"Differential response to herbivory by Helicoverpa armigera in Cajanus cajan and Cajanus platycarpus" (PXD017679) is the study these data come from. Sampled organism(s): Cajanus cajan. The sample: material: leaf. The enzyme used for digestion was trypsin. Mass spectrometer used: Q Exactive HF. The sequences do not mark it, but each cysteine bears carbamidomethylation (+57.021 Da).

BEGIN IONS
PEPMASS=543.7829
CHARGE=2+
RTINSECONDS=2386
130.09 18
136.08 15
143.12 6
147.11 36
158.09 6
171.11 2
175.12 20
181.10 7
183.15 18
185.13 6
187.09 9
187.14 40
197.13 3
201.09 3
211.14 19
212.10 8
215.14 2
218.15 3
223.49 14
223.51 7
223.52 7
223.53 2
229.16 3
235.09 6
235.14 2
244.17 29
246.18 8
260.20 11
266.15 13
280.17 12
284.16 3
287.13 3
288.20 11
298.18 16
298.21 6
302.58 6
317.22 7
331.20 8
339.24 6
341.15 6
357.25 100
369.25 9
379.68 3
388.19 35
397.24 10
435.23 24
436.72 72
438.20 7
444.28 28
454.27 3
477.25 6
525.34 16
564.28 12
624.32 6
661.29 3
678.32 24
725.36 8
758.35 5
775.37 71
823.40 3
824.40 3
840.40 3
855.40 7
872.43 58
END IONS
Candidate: TIPPNEPYR
Match confidence: firm
Mods: none
Elemental formula: C49H75N13O15
Error: +0.6 ppm
Explained intensity: 50%
Bond coverage: 6 of 8
Source protein: phosphoenolpyruvate carboxylase (KK1_014855, A0A151SX88)
Protein positions: 360-368
Measured neutral mass: 1085.551 Da
Order not shown by the fragments: T1-I2, P7-Y8
Annotation:
175.12  y1+
435.23  y3+
564.28  y4+
678.32  y5+
775.37  y6+
388.19  y6++
872.43  y7+
436.72  y7++
215.14  b2+
158.09  y1-NH3+
661.29  y5-NH3+
758.35  y6-NH3+
379.68  y6-NH3++
855.40  y7-NH3+
197.13  b2-H2O+
187.14  a2+
183.15  IP-CO internal
211.14  IP internal
212.10  PN internal
341.15  PNE internal
438.20  PPNE internal
136.08  immonium Y